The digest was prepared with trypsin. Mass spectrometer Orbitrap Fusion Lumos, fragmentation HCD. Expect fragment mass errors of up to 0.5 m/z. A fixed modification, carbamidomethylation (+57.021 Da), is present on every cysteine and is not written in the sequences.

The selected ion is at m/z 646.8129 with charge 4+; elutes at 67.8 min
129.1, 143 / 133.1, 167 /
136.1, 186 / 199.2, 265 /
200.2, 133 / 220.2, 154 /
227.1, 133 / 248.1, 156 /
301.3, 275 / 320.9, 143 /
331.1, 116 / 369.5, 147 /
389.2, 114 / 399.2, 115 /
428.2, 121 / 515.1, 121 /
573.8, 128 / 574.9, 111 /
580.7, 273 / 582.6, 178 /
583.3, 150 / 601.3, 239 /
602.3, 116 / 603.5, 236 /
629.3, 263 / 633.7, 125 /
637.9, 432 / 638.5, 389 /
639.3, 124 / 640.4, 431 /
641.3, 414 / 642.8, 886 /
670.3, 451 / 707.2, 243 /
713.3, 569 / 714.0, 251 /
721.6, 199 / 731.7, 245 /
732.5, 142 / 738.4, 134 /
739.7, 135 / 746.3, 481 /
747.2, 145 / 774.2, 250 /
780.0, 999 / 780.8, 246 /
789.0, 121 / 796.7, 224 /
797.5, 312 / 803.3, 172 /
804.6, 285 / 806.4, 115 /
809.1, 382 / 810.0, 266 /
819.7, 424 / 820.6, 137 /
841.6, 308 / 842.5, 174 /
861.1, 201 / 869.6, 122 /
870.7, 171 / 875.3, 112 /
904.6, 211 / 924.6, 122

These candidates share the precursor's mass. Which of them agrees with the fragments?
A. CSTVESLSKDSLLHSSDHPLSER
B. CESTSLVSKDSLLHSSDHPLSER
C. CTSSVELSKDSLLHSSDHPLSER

CSTVESLSKDSLLHSSDHPLSER, option A.

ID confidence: 99%
Labelled peaks:
ion	m/z
a1	133.1
b2	248.1
y5^2+	301.3
b3-H2O	331.1
y5	601.3
y5 13C	602.3
y18^3+	670.3
y19^3+	713.3
y6	738.4
y13^2+	739.7
y20^3+	746.3
y14^2+	796.7
y22^3+	809.1
y15^2+	861.1
y16^2+	904.6